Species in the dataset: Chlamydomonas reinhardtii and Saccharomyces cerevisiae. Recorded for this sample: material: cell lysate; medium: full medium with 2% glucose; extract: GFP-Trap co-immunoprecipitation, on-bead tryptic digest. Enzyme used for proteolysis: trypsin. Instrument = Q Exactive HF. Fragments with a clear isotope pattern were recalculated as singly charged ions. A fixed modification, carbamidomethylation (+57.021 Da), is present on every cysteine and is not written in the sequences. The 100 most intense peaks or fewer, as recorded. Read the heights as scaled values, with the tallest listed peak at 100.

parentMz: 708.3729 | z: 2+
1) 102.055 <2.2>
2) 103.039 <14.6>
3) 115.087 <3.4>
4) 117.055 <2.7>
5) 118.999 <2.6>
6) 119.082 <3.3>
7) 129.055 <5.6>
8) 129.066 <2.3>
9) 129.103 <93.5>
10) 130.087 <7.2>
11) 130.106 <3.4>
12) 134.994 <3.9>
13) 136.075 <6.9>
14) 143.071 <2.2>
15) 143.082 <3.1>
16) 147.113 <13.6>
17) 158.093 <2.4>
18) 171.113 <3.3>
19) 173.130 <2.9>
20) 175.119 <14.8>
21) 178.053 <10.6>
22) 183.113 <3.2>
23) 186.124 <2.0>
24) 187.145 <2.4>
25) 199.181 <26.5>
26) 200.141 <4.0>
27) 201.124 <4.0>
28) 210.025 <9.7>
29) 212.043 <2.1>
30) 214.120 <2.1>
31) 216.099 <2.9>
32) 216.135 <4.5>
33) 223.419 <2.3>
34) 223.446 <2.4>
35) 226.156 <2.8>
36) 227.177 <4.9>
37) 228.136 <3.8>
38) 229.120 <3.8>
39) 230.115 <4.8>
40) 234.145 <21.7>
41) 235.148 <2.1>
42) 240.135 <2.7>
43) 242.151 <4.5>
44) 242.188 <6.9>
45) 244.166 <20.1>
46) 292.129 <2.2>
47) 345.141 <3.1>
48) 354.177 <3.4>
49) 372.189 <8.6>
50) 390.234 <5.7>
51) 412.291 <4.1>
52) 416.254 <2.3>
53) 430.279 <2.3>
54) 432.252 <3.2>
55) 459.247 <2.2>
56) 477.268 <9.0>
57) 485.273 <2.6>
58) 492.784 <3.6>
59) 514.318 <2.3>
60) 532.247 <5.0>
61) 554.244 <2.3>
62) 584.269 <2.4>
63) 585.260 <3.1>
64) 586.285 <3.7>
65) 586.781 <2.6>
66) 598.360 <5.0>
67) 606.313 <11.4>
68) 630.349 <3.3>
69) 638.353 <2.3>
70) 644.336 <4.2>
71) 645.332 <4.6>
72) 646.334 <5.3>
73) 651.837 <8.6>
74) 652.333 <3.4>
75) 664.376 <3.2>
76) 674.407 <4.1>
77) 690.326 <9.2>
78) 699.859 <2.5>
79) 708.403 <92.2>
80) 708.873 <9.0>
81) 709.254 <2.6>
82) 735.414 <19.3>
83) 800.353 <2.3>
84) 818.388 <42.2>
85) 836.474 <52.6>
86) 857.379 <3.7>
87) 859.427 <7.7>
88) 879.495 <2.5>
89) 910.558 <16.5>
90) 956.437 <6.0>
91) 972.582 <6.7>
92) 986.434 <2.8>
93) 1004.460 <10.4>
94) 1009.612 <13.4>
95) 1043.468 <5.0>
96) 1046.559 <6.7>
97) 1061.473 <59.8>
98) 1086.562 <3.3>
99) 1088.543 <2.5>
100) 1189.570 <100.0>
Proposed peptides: {"LLKGGEPDESGVSK": "99%"}
Modified residues: none
Precursor error: +0.6 ppm
Share of listed intensity explained: 49%
Backbone bonds with an ion: 10 of 13
From protein: Nucleolar GTP-binding protein 2 (NOG2, P53742)
Species: Saccharomyces cerevisiae
Neutral mass: 1414.731 Da
Peaks accounted for:
102.055,imm E
129.103,y1-H2O
130.087,y1-NH3
130.106,y1-H2O isotope
147.113,y1
186.124,int. KG
199.181,a2
216.135,y2-H2O
227.177,b2
234.145,y2
235.148,y2 isotope
242.188,int. LK
372.189,int. KGGE
390.234,y4
412.291,b4
459.247,y5-H2O
477.268,y5
586.285,y12-H2O++
598.360,b6
606.313,y6
651.837,y13++
652.333,y13++ isotope
699.859,precursor-NH3++
818.388,y8
986.434,y10-H2O
1004.460,y10
1043.468,y11-H2O
1061.473,y11
1189.570,y12